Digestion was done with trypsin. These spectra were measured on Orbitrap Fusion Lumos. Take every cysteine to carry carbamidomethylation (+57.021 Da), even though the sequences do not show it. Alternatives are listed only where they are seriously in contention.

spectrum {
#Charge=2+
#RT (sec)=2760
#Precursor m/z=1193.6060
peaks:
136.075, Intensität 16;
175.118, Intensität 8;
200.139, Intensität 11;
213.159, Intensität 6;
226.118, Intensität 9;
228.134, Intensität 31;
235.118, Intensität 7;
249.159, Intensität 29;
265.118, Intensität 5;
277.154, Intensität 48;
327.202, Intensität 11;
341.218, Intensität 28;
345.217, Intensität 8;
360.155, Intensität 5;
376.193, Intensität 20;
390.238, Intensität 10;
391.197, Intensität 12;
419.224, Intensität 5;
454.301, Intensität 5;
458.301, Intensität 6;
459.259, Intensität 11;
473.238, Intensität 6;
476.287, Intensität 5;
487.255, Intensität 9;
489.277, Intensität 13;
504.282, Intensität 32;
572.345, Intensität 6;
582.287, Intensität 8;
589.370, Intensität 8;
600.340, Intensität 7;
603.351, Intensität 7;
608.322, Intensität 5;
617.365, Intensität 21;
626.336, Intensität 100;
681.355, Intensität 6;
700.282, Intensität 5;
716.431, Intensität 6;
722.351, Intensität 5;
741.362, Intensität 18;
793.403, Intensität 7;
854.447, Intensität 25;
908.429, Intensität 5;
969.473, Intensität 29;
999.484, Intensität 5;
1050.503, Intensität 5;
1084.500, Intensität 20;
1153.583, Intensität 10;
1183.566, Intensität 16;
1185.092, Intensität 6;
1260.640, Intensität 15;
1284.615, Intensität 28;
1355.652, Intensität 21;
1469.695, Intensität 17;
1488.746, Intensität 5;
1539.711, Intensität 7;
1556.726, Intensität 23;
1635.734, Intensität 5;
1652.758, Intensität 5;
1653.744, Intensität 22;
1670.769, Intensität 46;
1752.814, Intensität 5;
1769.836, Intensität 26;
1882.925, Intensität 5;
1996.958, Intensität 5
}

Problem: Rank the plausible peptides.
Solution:
1. YLINLVNSNATVDDIDHLSNR (confidence 0.99)

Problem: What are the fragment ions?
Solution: 136.075 is imm. Y, 175.118 is y1, 200.139 is int. IN-CO, 213.159 is int. LV, 228.134 is int. IN, 249.159 is a2, 277.154 is b2, 327.202 is int. NLV, 341.218 is int. LIN, 376.193 is y3, 390.238 is b3, 454.301 is int. LINL, 476.287 is a4, 487.255 is b4-NH3, 489.277 is y4, 504.282 is b4, 589.370 is a5, 600.340 is b5-NH3, 608.322 is y5-H2O, 617.365 is b5, 626.336 is y5, 716.431 is b6, 741.362 is y6, 854.447 is y7, 969.473 is y8, 1084.500 is y9, 1183.566 is y10, 1185.092 is p-NH3++, 1284.615 is y11, 1355.652 is y12, 1469.695 is y13, 1539.711 is y14-NH3, 1556.726 is y14, 1652.758 is y15-H2O, 1653.744 is y15-NH3, 1670.769 is y15, 1752.814 is y16-NH3, 1769.836 is y16, 1882.925 is y17, 1996.958 is y18